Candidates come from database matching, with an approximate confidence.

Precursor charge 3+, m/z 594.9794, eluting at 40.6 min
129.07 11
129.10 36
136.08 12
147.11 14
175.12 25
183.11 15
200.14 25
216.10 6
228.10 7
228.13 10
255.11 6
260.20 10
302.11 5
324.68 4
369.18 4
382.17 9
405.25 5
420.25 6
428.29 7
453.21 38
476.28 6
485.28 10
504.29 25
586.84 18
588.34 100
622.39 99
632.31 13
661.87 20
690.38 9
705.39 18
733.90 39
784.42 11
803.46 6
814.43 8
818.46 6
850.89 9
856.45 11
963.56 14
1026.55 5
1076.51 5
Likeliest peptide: AGSTGSFPAPAPNPSLRR
Match confidence: 0.99
Competing matches: none close
Molecular formula: C77H123N25O24; Precursor mass error: -0.5 ppm; Bond coverage: 10 of 17; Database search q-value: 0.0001; Protein match: SURP and G-patch domain-containing protein 1 (Sugp1, Q8CH02); Position in protein: 317-334; Measured neutral mass: 1781.916 Da; Residues whose order the peaks leave open: P8-A9, P10-A11, P12-R17
Fragment assignments: 129.07 b2 | 175.12 y1 | 216.10 b3 | 420.25 y7²⁺ | 504.29 y9²⁺ | 588.34 y11²⁺ | 661.87 y12²⁺ | 705.39 y13²⁺ | 733.90 y14²⁺ | 784.42 y15²⁺ | 856.45 y17²⁺

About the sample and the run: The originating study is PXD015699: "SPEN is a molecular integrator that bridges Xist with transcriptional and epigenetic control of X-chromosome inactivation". Species sampled: Mus musculus. Experimental condition: material: nuclear extract; extract: GFP-trap immunoprecipitate. The peptides result from digestion with trypsin. The fragmentation method was HCD, and the measurements were made on Q Exactive HF-X.